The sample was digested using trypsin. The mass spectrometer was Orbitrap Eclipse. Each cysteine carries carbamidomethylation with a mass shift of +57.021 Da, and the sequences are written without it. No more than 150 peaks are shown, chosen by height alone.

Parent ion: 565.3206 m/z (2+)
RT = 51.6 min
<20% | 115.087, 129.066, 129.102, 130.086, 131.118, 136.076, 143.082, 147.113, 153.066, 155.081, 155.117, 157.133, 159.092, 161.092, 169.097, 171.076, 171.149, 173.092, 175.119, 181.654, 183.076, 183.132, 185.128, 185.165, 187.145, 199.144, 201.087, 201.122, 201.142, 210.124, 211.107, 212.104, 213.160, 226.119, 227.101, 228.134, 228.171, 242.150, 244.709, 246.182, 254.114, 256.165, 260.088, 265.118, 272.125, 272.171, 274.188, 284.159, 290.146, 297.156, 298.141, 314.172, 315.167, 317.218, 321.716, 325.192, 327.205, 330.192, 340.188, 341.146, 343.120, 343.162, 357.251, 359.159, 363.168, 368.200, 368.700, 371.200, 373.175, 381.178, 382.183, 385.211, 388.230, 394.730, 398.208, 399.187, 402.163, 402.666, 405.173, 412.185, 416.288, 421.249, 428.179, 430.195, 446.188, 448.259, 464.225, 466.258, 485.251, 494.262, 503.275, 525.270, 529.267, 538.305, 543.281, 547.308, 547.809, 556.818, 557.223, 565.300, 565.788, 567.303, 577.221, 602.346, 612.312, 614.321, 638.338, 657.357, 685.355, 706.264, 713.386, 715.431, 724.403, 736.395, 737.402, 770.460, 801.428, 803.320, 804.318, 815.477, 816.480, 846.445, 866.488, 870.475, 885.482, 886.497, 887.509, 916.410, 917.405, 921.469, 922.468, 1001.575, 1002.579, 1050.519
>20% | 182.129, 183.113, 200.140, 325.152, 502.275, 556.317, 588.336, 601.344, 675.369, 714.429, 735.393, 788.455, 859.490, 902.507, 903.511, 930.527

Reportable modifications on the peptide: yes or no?
No reportable modification.

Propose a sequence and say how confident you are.
QVSTLVNNVR, 0.99

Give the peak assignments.
902.507  y8
601.344  y5
903.511  y8 isotope
556.317  prec-H2O++
200.140  a2
502.275  y4
714.429  y6
815.477  y7
556.818  prec-H2O++ isotope
297.156  b3-H2O
210.124  b2-H2O
175.119  y1
602.346  y5 isotope
715.431  y6 isotope
228.134  b2
1001.575  y9
503.275  y4 isotope
315.167  b3
816.480  y7 isotope
211.107  b2-NH3
298.141  b3-NH3
274.188  y2
371.200  y3-NH3
399.187  b4-NH3
388.230  y3
1002.579  y9 isotope
398.208  b4-H2O
885.482  y8-NH3
327.205  int LVN
485.251  y4-NH3
724.403  b7-H2O
201.142  a2 isotope
Likely co-fragmented peptide: EAAALSGDVAVK (2+), giving y1 147.113, b2 201.087, y2 246.182, b3 272.125, y3 317.218, b4 343.162, y4 416.288, b6 543.281, y6 588.336, y7 675.369, y8 788.455, y9 859.490, y10 930.527